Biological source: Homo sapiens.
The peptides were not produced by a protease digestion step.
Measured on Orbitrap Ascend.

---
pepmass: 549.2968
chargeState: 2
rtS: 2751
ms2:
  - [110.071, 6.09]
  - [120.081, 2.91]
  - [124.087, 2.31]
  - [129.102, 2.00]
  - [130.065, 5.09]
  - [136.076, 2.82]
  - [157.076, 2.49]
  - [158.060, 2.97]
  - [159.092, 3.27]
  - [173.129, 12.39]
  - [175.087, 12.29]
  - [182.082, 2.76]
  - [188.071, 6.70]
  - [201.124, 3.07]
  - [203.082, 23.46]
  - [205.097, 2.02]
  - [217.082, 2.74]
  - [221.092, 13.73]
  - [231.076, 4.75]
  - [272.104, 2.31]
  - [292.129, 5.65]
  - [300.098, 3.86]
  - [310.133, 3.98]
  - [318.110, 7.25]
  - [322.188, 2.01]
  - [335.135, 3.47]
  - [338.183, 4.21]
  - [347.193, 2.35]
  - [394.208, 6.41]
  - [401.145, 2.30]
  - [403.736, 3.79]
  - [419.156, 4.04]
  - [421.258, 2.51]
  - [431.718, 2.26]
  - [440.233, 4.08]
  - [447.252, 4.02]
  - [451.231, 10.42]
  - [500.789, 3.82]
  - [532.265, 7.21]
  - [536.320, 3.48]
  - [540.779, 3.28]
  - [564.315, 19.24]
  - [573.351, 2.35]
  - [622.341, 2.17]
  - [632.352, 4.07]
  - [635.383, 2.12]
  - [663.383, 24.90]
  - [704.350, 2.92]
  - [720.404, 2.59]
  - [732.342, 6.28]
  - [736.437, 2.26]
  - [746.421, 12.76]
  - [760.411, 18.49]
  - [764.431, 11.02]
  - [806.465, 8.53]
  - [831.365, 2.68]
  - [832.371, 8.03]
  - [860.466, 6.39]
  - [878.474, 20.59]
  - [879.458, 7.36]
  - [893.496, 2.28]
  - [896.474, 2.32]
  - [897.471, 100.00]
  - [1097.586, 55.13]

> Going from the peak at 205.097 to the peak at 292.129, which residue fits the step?
With a residue mass of 87.032, serine (S) matches the gap of 87.032.

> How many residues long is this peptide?
It has 9 residues.

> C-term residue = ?
W = tryptophan.

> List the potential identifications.
- TVHQRIASW	99%

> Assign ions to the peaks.
205.097: y1, 292.129: y2, 632.352: y5, 760.411: y6, 897.471: y7, 201.124: b2, 338.183: b3, 622.341: b5, 806.465: b7, 403.736: b7^2, 893.496: b8, 447.252: b8^2, 879.458: y7-18, 440.233: y7-18^2, 173.129: a2, 540.779: precursor-17^2, 1097.586: precursor, 110.071: immonium H, 159.092: immonium W